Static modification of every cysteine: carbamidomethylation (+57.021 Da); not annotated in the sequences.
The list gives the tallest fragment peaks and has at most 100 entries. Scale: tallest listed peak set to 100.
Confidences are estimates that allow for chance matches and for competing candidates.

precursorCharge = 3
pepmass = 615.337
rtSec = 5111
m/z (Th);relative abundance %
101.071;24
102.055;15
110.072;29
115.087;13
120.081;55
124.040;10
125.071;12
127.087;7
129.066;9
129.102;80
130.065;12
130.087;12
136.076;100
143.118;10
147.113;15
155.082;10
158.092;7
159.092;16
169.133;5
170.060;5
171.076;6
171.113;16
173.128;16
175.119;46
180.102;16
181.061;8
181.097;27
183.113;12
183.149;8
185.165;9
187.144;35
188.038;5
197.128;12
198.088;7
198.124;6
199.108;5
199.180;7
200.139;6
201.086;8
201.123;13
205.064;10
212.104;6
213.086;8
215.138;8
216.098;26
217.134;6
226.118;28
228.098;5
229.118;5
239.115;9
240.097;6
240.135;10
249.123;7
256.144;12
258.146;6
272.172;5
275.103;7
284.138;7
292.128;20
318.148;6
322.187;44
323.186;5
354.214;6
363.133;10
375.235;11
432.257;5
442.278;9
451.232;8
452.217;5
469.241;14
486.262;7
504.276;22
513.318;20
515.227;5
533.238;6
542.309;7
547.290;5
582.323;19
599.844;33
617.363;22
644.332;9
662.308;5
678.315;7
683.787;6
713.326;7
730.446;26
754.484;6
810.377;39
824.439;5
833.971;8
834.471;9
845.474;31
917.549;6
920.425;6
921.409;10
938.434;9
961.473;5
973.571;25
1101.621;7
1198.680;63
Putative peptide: LGM[Oxidation]SQIPQKDLLETVR
Confidence in the match: 0.99
PTMs: oxidation on M3 | Calculated monoisotopic mass: 1842.9873 Da | Share of listed intensity explained: 30% | Backbone bonds with an ion: 12 of 15 | Protein match: Utrophin (UTRN, P46939) | Position in protein: 642-657 | Species: Homo sapiens | Measured neutral mass: 1842.989 Da | Residues the ladder does not order: L1-G2, S4-Q5, T14-V15
Fragment matches: 1198.680: y10, 175.119: y1, 599.844: y10 2+, 845.474: y7, 730.446: y6, 973.571: y8, 101.071: immonium Q, 504.276: y4, 617.363: y5, 582.323: b6-CH4SO, 171.113: b2, 102.055: immonium E, 469.241: b5-CH4SO, 375.235: y3, 363.133: int M[Oxidation]SQ, 143.118: a2, 158.092: y1-NH3, 486.262: y4-H2O, 542.309: y9-H2O 2+, 1101.621: y9, 318.148: b3, 533.238: b5, 354.214: int PQK, 515.227: b5-H2O

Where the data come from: Organism: Homo sapiens. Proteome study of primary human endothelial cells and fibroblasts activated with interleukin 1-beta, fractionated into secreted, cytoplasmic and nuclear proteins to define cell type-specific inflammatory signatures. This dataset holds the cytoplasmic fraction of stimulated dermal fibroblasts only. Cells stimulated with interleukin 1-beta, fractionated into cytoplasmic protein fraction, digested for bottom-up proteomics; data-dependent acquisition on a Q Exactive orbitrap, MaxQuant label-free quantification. Conditions of this sample: material: primary fibroblasts; treatment: interleukin 1-beta; extract: cytoplasmic fraction; method: Q Exactive, data-dependent, label-free. Proteolysis: trypsin. For these spectra the fragmentation method was HCD.